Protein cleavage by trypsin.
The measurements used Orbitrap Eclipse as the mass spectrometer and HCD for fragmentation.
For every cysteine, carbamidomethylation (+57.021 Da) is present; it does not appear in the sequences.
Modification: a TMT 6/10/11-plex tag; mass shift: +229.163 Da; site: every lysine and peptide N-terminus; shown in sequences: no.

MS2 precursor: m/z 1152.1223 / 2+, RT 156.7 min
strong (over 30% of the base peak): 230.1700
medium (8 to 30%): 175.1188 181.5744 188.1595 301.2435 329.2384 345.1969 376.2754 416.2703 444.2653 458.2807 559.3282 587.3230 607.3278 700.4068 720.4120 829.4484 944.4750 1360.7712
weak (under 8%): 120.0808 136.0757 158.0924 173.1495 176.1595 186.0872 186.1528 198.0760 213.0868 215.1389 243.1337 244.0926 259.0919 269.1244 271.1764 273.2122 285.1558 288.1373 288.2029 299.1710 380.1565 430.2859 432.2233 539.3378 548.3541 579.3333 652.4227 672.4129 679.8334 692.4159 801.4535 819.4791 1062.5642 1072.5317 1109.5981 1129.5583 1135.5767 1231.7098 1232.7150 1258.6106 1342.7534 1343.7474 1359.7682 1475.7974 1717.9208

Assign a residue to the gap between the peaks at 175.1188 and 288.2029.
The interval measures 113.0841 and matches leucine or isoleucine (L/I), residue mass 113.0841.

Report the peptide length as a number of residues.
18 residues long.

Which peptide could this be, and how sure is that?
VEELEDQGQTLANVFILR, 0.99

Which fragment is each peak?
120.0808 imm(F) | 158.0924 y1-NH3 | 175.1188 y1 | 230.1700 cleaved tag | 271.1764 y2-NH3 | 285.1558 int. ANV | 288.2029 y2 | 299.1710 int. LAN | 301.2435 a1 | 329.2384 b1 | 430.2859 a2 | 432.2233 int. ANVF | 458.2807 b2 | 548.3541 y4 | 559.3282 a3 | 579.3333 y10-NH3++ | 587.3230 b3 | 672.4129 a4 | 700.4068 b4 | 801.4535 a5 | 829.4484 b5 | 944.4750 b6 | 1072.5317 b7 | 1129.5583 b8 | 1231.7098 y11 | 1232.7150 y11 M+1 | 1342.7534 y12-NH3 | 1343.7474 y12-NH3 M+1 | 1359.7682 y12

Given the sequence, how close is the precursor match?
Calculation gives m/z 1152.1259, hence an error of -3.1 ppm.

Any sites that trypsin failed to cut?
None.

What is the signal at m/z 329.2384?
The ion b1 gives the peak at m/z 329.2384; it corresponds to the first residue (V), charge 1+.

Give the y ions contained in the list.
y1, y2, y4, y11 and y12.